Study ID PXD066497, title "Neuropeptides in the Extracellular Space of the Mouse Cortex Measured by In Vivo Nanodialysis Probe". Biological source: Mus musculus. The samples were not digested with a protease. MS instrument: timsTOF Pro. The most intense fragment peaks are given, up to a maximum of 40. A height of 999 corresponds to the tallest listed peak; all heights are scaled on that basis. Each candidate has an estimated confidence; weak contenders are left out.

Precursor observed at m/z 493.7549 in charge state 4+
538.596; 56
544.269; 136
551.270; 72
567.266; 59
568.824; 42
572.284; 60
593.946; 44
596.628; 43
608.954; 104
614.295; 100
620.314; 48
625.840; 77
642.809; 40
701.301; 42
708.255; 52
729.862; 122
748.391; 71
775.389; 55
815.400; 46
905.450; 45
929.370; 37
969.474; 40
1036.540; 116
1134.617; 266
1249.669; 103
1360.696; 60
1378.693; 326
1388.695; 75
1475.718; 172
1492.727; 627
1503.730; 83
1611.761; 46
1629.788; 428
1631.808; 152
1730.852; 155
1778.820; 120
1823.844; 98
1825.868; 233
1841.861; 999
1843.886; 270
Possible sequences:
* IQTHNEDVLEYKRRNG (probable)
Chemical formula: C83H134N28O28; Calculated monoisotopic mass: 1970.9922 Da; Error: -0.9 ppm; Explained intensity: 58%; Bond coverage: 7 of 15; Source protein: NADH dehydrogenase [ubiquinone] 1 subunit C1, mitochondrial (Ndufc1, Q9CQY9); Protein positions: 59-74; Precursor neutral mass: 1970.990 Da
Labelled peaks: [(620.31, "y15+++"), (815.40, "y13++"), (905.45, "y7-NH3+"), (1134.62, "y9+"), (1249.67, "y10+"), (1360.70, "y11-H2O+"), (1378.69, "y11+"), (1475.72, "y12-NH3+"), (1492.73, "y12+"), (1611.76, "y13-H2O+"), (1629.79, "y13+"), (1730.85, "y14+"), (1841.86, "y15-NH3+")]